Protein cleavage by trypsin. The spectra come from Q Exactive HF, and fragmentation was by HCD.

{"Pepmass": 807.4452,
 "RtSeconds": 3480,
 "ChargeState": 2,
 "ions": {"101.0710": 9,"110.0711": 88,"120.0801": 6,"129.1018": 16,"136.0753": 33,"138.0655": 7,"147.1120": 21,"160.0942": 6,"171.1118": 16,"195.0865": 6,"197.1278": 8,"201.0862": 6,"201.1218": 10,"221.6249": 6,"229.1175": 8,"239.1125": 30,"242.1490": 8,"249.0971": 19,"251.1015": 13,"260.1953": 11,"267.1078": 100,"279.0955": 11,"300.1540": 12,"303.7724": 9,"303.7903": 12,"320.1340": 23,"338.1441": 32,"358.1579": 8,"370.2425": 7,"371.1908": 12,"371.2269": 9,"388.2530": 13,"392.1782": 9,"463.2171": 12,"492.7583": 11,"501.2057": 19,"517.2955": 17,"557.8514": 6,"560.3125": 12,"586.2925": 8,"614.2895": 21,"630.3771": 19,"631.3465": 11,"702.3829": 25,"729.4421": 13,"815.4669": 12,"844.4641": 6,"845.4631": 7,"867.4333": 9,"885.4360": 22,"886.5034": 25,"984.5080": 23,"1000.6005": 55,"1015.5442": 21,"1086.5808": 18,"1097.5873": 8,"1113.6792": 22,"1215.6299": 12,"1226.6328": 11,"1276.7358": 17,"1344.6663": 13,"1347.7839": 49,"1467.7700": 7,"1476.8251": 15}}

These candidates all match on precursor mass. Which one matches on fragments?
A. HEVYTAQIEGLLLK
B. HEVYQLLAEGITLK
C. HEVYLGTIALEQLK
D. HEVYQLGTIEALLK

Choice C, HEVYLGTIALEQLK. Per candidate, the matched b and y ions number 6 for A, 6 for B, 13 for C and 6 for D.

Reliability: 99%
What each peak is: 267.1078 b2 | 110.0711 imm H | 1347.7839 y12 | 136.0753 imm Y | 239.1125 a2 | 984.5080 b9 | 147.1120 y1 | 249.0971 b2-18 | 630.3771 y5 | 517.2955 y4 | 129.1018 y1-18 | 171.1118 int LG | 1476.8251 y13 | 388.2530 y3 | 371.1908 int LEQ | 260.1953 y2 | 492.7583 b9^2+ | 1226.6328 b11 | 201.1218 int EV-28 | 371.2269 y3-17 | 392.1782 int EVY | 101.0710 imm Q | 242.1490 int QL | 1097.5873 b10 | 229.1175 int EV | 1467.7700 b13 | 370.2425 y3-18